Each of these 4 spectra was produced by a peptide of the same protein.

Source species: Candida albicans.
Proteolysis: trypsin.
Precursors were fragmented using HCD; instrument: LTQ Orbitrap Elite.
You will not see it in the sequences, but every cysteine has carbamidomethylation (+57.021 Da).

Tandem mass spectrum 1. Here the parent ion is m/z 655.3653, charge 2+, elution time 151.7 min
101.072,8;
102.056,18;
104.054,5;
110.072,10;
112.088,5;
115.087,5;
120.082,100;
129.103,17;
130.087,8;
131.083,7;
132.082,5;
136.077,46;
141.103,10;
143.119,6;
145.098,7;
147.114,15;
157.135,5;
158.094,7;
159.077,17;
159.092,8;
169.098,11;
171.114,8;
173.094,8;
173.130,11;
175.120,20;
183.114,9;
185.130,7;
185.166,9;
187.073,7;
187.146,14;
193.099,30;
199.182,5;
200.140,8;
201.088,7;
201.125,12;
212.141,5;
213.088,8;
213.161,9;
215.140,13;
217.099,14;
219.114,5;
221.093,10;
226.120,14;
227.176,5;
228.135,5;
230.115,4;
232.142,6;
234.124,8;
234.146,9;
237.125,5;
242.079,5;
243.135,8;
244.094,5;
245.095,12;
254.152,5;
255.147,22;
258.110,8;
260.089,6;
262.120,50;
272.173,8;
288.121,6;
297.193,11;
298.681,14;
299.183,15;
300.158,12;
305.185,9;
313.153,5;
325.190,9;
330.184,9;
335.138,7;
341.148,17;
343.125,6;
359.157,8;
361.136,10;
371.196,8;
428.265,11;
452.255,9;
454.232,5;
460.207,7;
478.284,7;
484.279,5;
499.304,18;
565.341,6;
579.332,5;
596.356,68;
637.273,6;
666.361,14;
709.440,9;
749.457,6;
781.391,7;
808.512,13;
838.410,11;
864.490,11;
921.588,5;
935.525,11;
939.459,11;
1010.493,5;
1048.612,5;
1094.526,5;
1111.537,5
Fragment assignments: 147.114 y1, 234.146 y2, 305.185 y3, 452.255 y4, 565.341 y5, 749.457 y7, 864.490 y8, 935.525 y9, 1048.612 y10, 262.120 b2, 129.103 y1-18, 130.087 y1-17, 245.095 b2-17, 234.124 a2, 258.110 int. ADA, 300.158 int. IAD, 371.196 int. IADA, 120.082 F immonium
Call: FNIADALLFASK [confident]

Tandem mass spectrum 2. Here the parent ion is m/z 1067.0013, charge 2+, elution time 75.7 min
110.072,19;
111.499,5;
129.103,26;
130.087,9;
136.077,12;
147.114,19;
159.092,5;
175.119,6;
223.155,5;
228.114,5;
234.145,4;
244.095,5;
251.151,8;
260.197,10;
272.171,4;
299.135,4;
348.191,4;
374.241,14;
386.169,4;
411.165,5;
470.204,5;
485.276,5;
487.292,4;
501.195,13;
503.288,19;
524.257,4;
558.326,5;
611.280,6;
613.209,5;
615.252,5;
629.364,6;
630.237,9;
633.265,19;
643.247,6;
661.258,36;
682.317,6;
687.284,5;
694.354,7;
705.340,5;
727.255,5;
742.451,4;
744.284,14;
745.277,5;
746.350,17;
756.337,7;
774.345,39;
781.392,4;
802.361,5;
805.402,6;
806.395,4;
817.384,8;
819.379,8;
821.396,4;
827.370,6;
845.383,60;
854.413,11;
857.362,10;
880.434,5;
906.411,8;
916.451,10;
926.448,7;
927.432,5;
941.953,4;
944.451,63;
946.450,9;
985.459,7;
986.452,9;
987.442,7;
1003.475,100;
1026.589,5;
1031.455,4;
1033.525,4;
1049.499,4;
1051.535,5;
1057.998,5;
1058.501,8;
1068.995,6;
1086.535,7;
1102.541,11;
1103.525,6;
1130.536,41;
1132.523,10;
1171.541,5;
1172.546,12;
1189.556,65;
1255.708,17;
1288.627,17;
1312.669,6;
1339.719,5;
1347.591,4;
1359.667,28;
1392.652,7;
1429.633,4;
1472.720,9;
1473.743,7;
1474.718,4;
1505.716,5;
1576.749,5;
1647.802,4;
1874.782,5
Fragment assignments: 147.114 y1, 260.197 y2, 374.241 y3, 503.288 y4, 705.340 y6, 819.379 y7, 906.411 y8, 1003.475 y9, 1189.556 y10, 1288.627 y11, 1359.667 y12, 1472.720 y13, 805.402 y14^2+, 941.953 y17^2+, 985.459 y18^2+, 661.258 b6, 774.345 b7, 845.383 b8, 944.451 b9, 1130.536 b10, 129.103 y1-18, 130.087 y1-17, 485.276 y4-18, 802.361 y7-17, 986.452 y9-17, 1171.541 y10-18, 854.413 y15-17^2+, 643.247 b6-18, 756.337 b7-18, 827.370 b8-18, 926.448 b9-18, 633.265 a6, 746.350 a7, 817.384 a8, 916.451 a9, 1102.541 a10, 1057.998 prec-18^2+, 1058.501 prec-17^2+, 223.155 int. HL-28, 244.095 int. EN, 251.151 int. HL, 299.135 int. PSN, 386.169 int. PSNS, 411.165 int. TGDH, 501.195 int. PSNSD, 630.237 int. PSNSDE, 110.072 H immonium, 136.077 Y immonium, 159.092 W immonium
Call: YSTGDHLAVWPSNSDENIK [confident]

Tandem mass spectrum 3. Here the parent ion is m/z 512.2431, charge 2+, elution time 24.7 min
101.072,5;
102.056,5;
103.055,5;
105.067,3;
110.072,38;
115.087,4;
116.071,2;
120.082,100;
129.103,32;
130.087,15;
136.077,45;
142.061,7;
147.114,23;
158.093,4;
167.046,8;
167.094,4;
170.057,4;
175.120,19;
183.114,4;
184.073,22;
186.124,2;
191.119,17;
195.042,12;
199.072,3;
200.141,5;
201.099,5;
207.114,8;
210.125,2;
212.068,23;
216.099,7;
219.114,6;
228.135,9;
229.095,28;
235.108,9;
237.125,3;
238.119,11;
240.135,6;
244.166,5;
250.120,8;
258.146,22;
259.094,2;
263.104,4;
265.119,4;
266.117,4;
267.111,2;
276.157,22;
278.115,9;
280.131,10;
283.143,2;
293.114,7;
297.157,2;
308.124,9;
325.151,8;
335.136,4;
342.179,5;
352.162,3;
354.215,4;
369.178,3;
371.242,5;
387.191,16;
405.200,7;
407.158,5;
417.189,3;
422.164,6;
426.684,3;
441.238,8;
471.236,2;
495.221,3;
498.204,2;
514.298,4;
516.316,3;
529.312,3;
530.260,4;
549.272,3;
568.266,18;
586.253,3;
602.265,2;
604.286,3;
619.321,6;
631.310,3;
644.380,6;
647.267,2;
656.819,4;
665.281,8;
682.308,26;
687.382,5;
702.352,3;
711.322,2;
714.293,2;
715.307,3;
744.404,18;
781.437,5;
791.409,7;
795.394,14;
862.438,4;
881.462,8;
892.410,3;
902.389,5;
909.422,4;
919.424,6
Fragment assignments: 147.114 y1, 276.157 y2, 405.200 y3, 568.266 y4, 682.308 y5, 795.394 y6, 229.095 b2, 342.179 b3, 129.103 y1-18, 130.087 y1-17, 258.146 y2-18, 387.191 y3-18, 665.281 y5-17, 892.410 y7-17, 212.068 b2-17, 325.151 b3-17, 602.265 b5-17, 201.099 a2, 407.158 int. NYE, 102.056 E immonium, 136.077 Y immonium
Call: NNLNYEEK [confident]

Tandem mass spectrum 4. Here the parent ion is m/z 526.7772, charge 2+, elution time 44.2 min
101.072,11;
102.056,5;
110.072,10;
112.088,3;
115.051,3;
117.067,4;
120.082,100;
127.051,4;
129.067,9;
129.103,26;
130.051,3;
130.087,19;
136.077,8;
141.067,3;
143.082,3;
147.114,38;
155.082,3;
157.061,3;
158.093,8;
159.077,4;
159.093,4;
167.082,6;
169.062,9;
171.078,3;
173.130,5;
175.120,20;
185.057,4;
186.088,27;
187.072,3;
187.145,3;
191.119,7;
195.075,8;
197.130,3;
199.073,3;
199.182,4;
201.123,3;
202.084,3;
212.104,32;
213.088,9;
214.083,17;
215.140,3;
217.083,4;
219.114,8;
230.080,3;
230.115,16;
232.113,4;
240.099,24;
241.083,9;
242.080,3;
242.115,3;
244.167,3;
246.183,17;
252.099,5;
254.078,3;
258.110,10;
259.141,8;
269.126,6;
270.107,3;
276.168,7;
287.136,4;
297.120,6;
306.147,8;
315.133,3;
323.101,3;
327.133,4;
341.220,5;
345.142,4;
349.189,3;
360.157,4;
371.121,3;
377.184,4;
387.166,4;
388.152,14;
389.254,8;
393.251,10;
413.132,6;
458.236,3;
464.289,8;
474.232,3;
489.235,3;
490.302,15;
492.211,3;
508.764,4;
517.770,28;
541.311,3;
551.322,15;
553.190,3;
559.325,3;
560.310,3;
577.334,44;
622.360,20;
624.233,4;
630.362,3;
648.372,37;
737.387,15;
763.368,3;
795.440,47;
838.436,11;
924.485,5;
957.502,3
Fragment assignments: 175.120 y1, 276.168 y2, 389.254 y3, 490.302 y4, 577.334 y5, 648.372 y6, 795.440 y7, 924.485 y8, 258.110 b2, 158.093 y1-17, 259.141 y2-17, 559.325 y5-18, 560.310 y5-17, 630.362 y6-18, 240.099 b2-18, 241.083 b2-17, 387.166 b3-18, 388.152 b3-17, 101.072 a1, 230.115 a2, 377.184 a3, 517.770 prec-18^2+, 141.067 int. AS-18, 159.077 int. AS, 187.145 int. TI-28, 191.119 int. FA-28, 197.130 int. TI-18, 215.140 int. TI, 219.114 int. FA, 306.147 int. FAS, 102.056 E immonium, 112.088 R-17 immonium, 120.082 F immonium
Call: QEFASTITR [confident]

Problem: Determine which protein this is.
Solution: NADPH--cytochrome P450 reductase (NCP1, A0A1D8PLR7).

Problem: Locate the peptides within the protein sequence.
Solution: NNLNYEEK (209-216), YSTGDHLAVWPSNSDENIK (299-317), QEFASTITR (395-403), FNIADALLFASK (406-417).

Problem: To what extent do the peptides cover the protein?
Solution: Residues covered: 48; residues in the protein: 680; coverage: 7%.